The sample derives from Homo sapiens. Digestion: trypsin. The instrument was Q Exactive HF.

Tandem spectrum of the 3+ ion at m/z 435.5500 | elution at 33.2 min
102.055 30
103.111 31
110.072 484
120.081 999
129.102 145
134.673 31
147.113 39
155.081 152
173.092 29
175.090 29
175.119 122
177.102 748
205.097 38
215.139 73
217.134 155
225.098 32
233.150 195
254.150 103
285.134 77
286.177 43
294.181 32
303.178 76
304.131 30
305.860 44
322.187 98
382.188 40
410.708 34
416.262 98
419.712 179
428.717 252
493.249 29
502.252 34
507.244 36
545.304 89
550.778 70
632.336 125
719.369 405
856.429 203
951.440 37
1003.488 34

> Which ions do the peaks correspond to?
y(1)+ +R: 175.119
y(2)+ +Q: 303.178
y(3)+ +I: 416.262
y(4)+ +E: 545.304
y(5)+ +S: 632.336
y(6)+ +S: 719.369
y(7)+ +H: 856.429
y(7)++: 428.717
y(8)+ +F: 1003.488
y(8)++: 502.252
y(9)++ +P: 550.778
b(2)+ +GF: 205.097
y(7)-H2O++: 419.712
y(8)-H2O++: 493.249
a(2)+: 177.102
int HS: 225.098
int FH: 285.134
int PFH: 382.188
imm. E: 102.055
imm. H: 110.072
imm. F: 120.081

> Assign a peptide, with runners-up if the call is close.
* GFPFHSSEIQR, probability 0.99

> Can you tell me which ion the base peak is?
m/z 120.081 is identified as imm. F, representing the immonium ion of phenylalanine.

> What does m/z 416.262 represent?
It is y(3)+ at m/z 416.262: the last 3 residues (IQR), charge 1+.